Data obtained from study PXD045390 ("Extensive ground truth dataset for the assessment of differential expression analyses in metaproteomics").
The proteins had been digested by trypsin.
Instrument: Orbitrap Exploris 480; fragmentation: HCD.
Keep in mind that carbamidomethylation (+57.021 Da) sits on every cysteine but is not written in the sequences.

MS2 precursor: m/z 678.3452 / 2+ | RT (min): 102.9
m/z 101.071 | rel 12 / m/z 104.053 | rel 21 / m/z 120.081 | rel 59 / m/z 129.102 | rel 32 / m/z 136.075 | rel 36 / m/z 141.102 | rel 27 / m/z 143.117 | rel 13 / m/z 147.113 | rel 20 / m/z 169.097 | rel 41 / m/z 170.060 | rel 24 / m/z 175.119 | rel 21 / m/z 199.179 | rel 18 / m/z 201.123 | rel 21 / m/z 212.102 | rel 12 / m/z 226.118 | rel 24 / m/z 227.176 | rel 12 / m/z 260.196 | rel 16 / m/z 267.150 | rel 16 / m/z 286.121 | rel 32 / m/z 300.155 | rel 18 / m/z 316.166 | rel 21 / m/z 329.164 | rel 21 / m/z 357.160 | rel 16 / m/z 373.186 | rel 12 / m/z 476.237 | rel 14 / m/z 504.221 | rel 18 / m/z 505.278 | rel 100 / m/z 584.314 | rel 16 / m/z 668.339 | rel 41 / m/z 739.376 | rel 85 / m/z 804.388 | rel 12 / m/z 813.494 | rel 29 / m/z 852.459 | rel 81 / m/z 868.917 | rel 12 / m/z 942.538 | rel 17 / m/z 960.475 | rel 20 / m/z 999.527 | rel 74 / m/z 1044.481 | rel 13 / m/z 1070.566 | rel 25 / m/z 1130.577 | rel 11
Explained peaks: 147.113 is y1, 505.278 is y4, 668.339 is y5, 739.376 is y6, 852.459 is y7, 999.527 is y8, 1070.566 is y9, 584.314 is y10(2+), 286.121 is b3, 357.160 is b4, 504.221 is b5, 129.102 is y1-H2O, 329.164 is a4, 141.102 is int(PA-CO), 169.097 is int(PA), 212.102 is int(PN), 226.118 is int(GPA), 316.166 is int(PAF), 373.186 is int(GPAF), 104.053 is immonium M, 120.081 is immonium F, 136.075 is immonium Y
Likeliest peptide: MGPAFIAYPNFK - 0.99
Modified residues: none; Intensity explained: 73%; Bond coverage: 8 of 11; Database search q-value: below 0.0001